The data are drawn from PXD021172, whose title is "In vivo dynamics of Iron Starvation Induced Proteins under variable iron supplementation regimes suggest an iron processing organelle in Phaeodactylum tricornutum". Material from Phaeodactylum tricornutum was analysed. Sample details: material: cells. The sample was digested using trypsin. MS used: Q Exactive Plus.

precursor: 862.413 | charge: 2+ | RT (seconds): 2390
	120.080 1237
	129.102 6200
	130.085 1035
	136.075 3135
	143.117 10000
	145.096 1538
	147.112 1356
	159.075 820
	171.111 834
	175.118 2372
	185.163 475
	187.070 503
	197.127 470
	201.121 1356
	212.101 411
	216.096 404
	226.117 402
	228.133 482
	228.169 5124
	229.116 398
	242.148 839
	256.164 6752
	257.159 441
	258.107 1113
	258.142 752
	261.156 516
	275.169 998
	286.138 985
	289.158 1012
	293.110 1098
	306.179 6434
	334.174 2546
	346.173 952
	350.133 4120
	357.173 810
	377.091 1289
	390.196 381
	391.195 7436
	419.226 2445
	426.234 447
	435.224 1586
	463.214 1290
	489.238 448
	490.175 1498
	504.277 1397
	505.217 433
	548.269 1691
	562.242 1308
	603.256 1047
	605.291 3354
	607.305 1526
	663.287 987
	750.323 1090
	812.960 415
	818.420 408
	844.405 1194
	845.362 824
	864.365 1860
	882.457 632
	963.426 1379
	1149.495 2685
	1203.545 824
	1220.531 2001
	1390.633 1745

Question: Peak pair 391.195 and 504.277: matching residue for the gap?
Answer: Difference 113.082, in line with leucine or isoleucine (L/I) (residue mass 113.084).

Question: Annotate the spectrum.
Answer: 147.112 [y1 +K], 275.169 [y2 +Q], 390.196 [y3 +D], 505.217 [y4 +D], 562.242 [y5 +G], 663.287 [y6 +T], 750.323 [y7 +S], 864.365 [y8 +N], 963.426 [y9 +V], 1149.495 [y11 +GE], 1220.531 [y12 +A], 1390.633 [y14 +GL], 171.111 [b1 +(cam)-L], 334.174 [b2 +Y], 391.195 [b3 +G], 504.277 [b4 +L], 129.102 [y1-H2O], 130.085 [y1-NH3], 257.159 [y2-H2O], 258.142 [y2-NH3], 143.117 [a1], 306.179 [a2], 159.075 [int. TG], 187.070 [int. GE], 201.121 [int. EV-CO], 229.116 [int. EV], 242.148 [int. GLA], 258.107 [int. AGE], 286.138 [int. GEV], 357.173 [int. AGEV], 136.075 [Y immonium]

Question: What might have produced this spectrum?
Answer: {"(cam)-LYGLAGEVNSTGDDQK": 0.85, "another sequence or form": 0.15}